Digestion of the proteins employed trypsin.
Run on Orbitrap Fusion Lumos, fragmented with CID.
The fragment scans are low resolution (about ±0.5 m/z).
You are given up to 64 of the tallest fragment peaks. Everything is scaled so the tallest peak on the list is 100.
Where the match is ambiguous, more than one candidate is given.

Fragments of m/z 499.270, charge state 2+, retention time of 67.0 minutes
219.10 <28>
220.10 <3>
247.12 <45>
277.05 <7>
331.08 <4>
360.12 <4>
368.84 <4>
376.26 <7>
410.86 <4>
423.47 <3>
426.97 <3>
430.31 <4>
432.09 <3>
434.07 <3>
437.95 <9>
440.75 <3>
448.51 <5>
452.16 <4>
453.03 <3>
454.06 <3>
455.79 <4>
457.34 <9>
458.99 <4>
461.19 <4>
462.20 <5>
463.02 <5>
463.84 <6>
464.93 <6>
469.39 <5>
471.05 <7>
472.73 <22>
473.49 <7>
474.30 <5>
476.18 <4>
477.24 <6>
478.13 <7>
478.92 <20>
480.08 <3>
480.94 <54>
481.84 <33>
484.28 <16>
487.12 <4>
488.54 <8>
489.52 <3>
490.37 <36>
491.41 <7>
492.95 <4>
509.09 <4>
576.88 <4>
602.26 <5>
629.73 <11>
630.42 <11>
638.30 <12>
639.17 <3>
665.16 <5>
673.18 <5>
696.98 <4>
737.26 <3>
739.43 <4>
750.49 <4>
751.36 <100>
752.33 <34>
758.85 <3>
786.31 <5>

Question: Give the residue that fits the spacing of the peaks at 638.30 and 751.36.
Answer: Taking the difference yields 113.06, in agreement with leucine or isoleucine (L/I), residue mass 113.08.

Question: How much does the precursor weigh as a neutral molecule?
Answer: It comes to 996.525 Da, via (m/z − 1.00728) × 2.

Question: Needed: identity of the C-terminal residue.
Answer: Lysine [K].

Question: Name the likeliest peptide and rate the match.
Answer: FVIENFTK
ID confidence: 90%

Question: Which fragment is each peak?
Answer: {"638.30": "y5", "751.36": "y6", "247.12": "b2", "360.12": "b3", "750.49": "b6", "219.10": "a2", "490.37": "precursor-H2O++", "639.17": "y5 isotope", "752.33": "y6 isotope"}